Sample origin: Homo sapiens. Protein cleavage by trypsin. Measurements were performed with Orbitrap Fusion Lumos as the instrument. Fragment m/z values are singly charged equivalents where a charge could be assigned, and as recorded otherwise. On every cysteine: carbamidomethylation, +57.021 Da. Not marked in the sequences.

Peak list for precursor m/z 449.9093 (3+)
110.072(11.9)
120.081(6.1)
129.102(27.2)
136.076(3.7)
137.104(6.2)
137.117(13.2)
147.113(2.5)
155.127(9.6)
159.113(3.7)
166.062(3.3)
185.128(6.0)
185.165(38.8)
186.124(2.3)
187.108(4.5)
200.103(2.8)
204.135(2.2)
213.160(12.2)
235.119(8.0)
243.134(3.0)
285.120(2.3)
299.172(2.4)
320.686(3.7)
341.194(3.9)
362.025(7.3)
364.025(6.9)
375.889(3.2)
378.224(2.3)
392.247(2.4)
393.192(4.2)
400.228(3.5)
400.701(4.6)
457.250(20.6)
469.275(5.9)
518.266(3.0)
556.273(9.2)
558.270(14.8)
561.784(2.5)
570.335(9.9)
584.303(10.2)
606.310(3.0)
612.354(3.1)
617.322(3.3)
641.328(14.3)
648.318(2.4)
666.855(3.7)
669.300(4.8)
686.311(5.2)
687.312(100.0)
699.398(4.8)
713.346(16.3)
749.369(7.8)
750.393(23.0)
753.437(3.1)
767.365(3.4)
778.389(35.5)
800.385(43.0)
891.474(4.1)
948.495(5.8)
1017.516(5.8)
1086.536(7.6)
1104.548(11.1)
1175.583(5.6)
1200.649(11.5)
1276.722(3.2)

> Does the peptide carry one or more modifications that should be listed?
Modified: yes (a heavy SILAC label on R3 and a heavy SILAC label on K12).

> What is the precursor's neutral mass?
Neutral mass = 3 × (m/z − 1.00728) = 1346.706 Da.

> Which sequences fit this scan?
- FTR[+10.0083]PEHLGSSAK[+8.0142] 0.99

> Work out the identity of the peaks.
110.072 = Imm-H, 120.081 = Imm-F, 137.117 = y1-H2O, 155.127 = y1, 400.228 = y4, 457.250 = y5, 518.266 = b9(2+), 561.784 = b10(2+), 570.335 = y6, 641.328 = b5, 750.393 = a6, 778.389 = b6, 891.474 = b7, 948.495 = b8, 1017.516 = b9-H2O, 1104.548 = b10-H2O, 1175.583 = b11-H2O, 1200.649 = y11

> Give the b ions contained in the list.
b5, b6, b7, b8, b9 and b10.

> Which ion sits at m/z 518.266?
The peak at m/z 518.266 is the ion b9(2+), which here means the first 9 residues (FTRPEHLGS), charge 2+.

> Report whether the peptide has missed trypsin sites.
No missed sites.

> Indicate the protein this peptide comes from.
Ubiquitin carboxyl-terminal hydrolase 51 (USP51, Q70EK9), residues 556 to 567; number of other genes with the same peptide: 2.